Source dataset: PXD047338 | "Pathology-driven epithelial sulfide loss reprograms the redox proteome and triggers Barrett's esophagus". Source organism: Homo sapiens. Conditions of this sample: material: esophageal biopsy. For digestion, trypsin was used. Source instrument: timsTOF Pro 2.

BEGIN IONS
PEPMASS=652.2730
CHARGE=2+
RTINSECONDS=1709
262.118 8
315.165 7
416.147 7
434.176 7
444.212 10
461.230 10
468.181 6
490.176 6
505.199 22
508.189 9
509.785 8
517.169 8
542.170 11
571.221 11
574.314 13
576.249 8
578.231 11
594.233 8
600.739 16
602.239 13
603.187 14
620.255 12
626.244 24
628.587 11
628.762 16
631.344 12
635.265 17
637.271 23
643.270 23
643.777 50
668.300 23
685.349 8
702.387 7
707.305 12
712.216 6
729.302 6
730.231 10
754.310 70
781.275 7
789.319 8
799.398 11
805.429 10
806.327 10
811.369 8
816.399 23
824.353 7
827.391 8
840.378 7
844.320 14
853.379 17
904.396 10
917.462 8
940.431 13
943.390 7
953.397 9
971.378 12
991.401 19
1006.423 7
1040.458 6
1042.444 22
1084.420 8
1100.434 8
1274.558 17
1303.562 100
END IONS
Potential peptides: {"NFSDNQLQEGK with an aluminium ion in place of three protons (+23.958 Da) (unlocalised)": "high, 90%"}
Protein's organism: Homo sapiens
Peak identities: 461.230 (y4); 574.314 (y5); 702.387 (y6); 1042.444 (y9); 262.118 (b2); 730.231 (b6); 971.378 (b8); 1100.434 (b9); 315.165 (y3-H2O); 444.212 (y4-NH3); 685.349 (y6-NH3); 799.398 (y7-NH3); 712.216 (b6-H2O); 643.270 (precursor-H2O(2+)); 643.777 (precursor-NH3(2+))